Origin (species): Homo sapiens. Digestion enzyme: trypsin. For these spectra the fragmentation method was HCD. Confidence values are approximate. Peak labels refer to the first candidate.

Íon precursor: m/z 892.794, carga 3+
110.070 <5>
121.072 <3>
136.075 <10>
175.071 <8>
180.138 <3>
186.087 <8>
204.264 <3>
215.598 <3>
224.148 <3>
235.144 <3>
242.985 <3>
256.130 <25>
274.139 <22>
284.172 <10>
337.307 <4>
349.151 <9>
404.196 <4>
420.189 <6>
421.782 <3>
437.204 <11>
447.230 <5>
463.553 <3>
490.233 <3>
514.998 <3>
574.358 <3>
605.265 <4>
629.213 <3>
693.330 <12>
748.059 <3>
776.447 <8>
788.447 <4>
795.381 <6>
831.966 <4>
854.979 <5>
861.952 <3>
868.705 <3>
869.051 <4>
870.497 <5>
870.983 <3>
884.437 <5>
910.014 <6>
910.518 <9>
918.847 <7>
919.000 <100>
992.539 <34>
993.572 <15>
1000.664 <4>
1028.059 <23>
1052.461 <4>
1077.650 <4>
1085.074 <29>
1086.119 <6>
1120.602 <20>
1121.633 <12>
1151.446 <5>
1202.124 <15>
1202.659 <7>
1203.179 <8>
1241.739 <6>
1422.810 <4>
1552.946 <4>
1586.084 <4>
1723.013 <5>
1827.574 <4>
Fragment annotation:
110.070	imm H
136.075	imm Y
175.071	b(2)
186.087	int(AN)
256.130	b(3)-H2O
274.139	b(3)
284.172	y(2)
349.151	int(YAN)
420.189	int(YANA)
437.204	b(4)
447.230	y(3)
490.233	b(5)-H2O
605.265	b(6)-NH3
693.330	b(7)
776.447	y(13)^2
861.952	y(15)-NH3^2
910.014	y(16)-H2O^2
910.518	y(16)-H2O^2+i
919.000	y(16)^2
992.539	y(17)^2
1028.059	y(18)^2
1085.074	y(19)^2
1120.602	y(20)^2
1202.124	y(21)^2
Best hit: SSVYANAFPSTPVNPLRLDVTYHK [high, 90%]
Modified residues: none; Elemental formula: C122H186N32O36; Theoretical neutral mass: 2675.3708 Da; Share of listed intensity explained: 67%; Backbone bonds with an ion: 10 of 23; Protein match: Maltase-glucoamylase (MGAM, O43451); Protein's organism: Homo sapiens